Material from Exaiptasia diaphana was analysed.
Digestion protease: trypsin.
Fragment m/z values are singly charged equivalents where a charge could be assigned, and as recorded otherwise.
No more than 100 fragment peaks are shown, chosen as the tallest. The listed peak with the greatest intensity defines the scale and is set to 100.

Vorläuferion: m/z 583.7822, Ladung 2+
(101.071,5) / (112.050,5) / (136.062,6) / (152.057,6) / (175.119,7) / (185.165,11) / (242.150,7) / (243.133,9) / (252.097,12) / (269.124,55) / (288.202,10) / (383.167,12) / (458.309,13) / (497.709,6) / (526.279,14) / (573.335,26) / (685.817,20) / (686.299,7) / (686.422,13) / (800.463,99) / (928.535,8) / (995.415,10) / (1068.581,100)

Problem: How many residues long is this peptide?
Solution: Peptide length = 10 residues.

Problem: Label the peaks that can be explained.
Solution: 175.12 = y1 +R | 288.20 = y2 +L | 458.31 = y4 +AV | 573.34 = y5 +D | 686.42 = y6 +I | 800.46 = y7 +N | 269.12 = b3-H3PO4 | 383.17 = b4-H3PO4 | 101.07 = imm(Q)

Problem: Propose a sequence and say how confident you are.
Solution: S[Phospho]AQNIDAVLR
Certainty: 99%
Other candidates: none

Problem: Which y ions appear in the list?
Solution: y1, y2, y4, y5, y6 and y7.

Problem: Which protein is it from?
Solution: Uncharacterized protein (A0A913WYZ7), residues 384 to 393; it is shared, with other genes numbering 1.

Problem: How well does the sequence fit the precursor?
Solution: The error is +0.5 ppm relative to the theoretical m/z of 583.7819.